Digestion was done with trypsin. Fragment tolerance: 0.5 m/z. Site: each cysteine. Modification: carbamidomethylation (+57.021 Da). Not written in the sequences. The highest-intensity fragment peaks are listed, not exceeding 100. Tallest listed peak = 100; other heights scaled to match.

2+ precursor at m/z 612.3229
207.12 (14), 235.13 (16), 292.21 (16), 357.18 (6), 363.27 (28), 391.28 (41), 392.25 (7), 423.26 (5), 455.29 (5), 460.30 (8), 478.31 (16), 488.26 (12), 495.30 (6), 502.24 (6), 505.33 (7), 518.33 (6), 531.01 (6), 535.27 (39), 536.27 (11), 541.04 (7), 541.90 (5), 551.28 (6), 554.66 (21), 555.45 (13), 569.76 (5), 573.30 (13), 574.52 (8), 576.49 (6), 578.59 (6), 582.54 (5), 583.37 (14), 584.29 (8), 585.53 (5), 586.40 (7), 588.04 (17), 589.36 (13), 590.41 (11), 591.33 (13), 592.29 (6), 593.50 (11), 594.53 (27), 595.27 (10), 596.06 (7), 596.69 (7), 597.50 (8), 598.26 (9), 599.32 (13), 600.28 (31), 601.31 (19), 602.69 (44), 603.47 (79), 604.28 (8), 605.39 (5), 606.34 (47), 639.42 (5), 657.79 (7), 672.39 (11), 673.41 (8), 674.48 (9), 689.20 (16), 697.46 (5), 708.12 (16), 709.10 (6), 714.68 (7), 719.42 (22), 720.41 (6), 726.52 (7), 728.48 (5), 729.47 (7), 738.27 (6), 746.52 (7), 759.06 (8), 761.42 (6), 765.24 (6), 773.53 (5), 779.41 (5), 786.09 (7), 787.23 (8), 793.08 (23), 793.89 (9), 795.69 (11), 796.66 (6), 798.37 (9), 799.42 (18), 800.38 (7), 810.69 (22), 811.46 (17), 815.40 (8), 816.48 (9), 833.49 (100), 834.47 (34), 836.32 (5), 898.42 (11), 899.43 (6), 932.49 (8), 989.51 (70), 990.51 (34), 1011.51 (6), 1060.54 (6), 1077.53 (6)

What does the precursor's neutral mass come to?
By the relation M = (m/z − 1.00728) × 2, M is 1222.631 Da.

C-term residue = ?
Lysine [K].

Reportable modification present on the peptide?
No modifications to list.

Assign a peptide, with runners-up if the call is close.
YAGVNIAGSPFK
Assignment confidence: 0.99

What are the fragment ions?
833.49 -> y8, 603.47 -> p-H2O++, 989.51 -> y10, 606.34 -> y6, 391.28 -> y3, 535.27 -> y5, 834.47 -> y8 isotope, 990.51 -> y10 isotope, 600.28 -> b6-H2O, 363.27 -> a4, 719.42 -> y7, 478.31 -> y4, 292.21 -> b3, 235.13 -> b2, 207.12 -> a2, 589.36 -> y6-NH3, 488.26 -> b5-NH3, 536.27 -> y5 isotope, 672.39 -> b7-NH3, 816.48 -> y8-NH3 or b9-NH3, 815.40 -> b9-H2O, 460.30 -> y4-H2O, 932.49 -> y9, 392.25 -> y3 isotope, 505.33 -> b5, 746.52 -> b8, 729.47 -> b8-NH3, 518.33 -> y5-NH3, 495.30 -> y10++, 720.41 -> y7 isotope, 1077.53 -> b11, 728.48 -> b8-H2O

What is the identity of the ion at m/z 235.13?
The signal at m/z 235.13 is annotated b2: the first 2 residues (YA), charge 1+.

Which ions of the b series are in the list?
b2, b3, b5, b8 and b11.